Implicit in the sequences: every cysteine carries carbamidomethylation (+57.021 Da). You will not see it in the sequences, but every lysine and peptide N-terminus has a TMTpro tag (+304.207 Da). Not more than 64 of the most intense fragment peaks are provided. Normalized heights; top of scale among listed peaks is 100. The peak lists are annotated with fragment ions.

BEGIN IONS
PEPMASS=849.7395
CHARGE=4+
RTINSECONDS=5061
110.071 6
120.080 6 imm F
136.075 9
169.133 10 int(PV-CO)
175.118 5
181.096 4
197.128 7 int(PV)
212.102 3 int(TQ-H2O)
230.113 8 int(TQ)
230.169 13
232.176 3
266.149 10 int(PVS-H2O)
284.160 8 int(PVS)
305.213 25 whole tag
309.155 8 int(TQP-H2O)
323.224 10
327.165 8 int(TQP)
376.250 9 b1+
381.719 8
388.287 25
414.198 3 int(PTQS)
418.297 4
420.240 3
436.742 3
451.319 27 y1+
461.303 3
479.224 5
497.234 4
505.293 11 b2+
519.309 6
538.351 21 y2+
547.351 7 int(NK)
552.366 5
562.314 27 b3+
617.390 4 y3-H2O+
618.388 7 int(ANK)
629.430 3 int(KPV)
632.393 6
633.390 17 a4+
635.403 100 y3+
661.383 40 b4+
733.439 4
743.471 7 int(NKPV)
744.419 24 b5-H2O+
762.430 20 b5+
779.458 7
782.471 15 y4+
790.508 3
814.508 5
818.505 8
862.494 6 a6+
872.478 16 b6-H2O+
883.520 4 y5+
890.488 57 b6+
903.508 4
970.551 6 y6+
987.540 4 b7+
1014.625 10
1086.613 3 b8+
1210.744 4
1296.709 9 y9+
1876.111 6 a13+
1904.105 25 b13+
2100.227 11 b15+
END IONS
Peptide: AEGVTQPVSLANKPVPTQSTFPSK (confidence 99%)
Error: +0.2 ppm
Share of listed intensity explained: 78%
Taxon: Mus musculus

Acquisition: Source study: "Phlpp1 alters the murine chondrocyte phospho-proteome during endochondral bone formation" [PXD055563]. The material is from Mus musculus. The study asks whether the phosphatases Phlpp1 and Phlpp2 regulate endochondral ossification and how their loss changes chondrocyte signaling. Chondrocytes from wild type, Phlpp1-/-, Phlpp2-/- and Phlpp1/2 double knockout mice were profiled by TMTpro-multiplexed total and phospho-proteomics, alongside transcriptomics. Experimental condition: material: chondrocytes; extract: total protein (unenriched); fraction: 01. The protein sample was treated with trypsin for digestion. Acquired on Orbitrap Fusion Lumos.